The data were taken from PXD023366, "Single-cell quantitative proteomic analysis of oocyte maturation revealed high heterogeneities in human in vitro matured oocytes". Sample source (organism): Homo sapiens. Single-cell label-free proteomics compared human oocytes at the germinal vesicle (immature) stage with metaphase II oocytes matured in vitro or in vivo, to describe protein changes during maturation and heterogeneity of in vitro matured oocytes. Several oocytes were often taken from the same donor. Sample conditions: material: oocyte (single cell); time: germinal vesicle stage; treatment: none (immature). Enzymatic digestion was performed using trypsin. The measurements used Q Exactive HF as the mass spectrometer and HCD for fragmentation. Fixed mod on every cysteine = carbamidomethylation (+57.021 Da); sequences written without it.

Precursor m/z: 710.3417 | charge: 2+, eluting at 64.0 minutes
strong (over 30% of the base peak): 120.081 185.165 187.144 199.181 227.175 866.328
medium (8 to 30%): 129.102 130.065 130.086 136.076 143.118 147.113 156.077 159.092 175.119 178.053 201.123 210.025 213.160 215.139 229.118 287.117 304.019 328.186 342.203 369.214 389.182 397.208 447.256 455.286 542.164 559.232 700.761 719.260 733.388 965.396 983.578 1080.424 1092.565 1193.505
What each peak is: 156.077 y1, 287.117 y2, 559.232 y5, 719.260 y6, 866.328 y7, 965.396 y8, 1080.424 y9, 1193.505 y10, 227.175 b2, 455.286 b4, 199.181 a2, 201.123 int LD-CO, 229.118 int LD, 328.186 int LDV, 342.203 int ILD, 120.081 imm(F)
Call: LILDVFCGSQMH, 99%
PTMs: only the fixed ones
Formula: C62H98N16O18S2
Monoisotopic mass: 1418.6686 Da
Matched intensity: 51%
Backbone bonds with an ion: 8 of 11
Taxon: Homo sapiens
Cleavage: one end was not made by the enzyme